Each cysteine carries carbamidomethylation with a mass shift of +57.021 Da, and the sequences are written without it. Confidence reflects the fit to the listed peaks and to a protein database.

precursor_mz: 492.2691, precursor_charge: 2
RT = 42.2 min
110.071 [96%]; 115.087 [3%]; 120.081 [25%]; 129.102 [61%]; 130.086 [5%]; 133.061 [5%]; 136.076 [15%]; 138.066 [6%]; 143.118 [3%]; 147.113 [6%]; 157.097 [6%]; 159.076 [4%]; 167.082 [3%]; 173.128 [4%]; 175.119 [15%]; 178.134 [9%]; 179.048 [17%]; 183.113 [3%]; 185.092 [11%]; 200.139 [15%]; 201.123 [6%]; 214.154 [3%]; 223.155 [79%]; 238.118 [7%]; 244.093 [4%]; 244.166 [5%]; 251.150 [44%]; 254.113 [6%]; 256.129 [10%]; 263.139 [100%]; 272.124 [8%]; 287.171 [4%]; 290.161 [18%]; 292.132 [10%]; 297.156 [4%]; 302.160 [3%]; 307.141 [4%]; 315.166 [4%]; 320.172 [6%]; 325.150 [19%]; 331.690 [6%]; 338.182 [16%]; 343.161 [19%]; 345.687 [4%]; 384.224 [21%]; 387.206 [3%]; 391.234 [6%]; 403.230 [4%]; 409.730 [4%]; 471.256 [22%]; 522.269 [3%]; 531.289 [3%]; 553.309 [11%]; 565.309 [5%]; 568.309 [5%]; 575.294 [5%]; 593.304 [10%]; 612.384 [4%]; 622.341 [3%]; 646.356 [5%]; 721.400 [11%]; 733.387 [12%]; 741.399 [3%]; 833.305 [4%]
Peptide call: HISPSAKPF (confident, 98%)
Elemental formula: C46H70N12O12
Bonds covered: 6 of 8
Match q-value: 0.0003
From protein: Neuronal growth regulator 1 (NEGR1, A0A3Q1MKY1)
Protein's organism: Bos taurus
Termini: one end was not made by the enzyme
Residues the ladder does not order: H1-I2, P4-S5
Fragment matches: y2 (263.139), immonium H (110.071), a2 (223.155), b2 (251.150), immonium F (120.081), internal-PSAK (384.224), internal-SPSA (343.161), b3 (338.182), internal-AK (200.139), y7 (733.387), b7 (721.400), internal-SP (185.092), b6 (593.304), internal-PSA (256.129), internal-SPS (272.124), internal-PSA-H2O (238.118), internal-IS (201.123), internal-SPS-H2O (254.113), internal-SP-CO (157.097), y3 (391.234), b3-H2O (320.172), b6-H2O (575.294), y6 (646.356), a6 (565.309), b8++ (409.730), internal-IS-CO (173.128), b6++ (297.156), internal-SA (159.076), y6-NH3++ (315.166), internal-SAK (287.171), internal-SP-H2O (167.082), b5 (522.269), y5-H2O (531.289), internal-IS-H2O (183.113)

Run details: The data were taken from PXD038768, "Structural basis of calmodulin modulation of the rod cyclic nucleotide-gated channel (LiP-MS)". Species of origin: Bos taurus. The peptides result from digestion with trypsin. Instrument used: Orbitrap Exploris 480. Fragmentation used: HCD.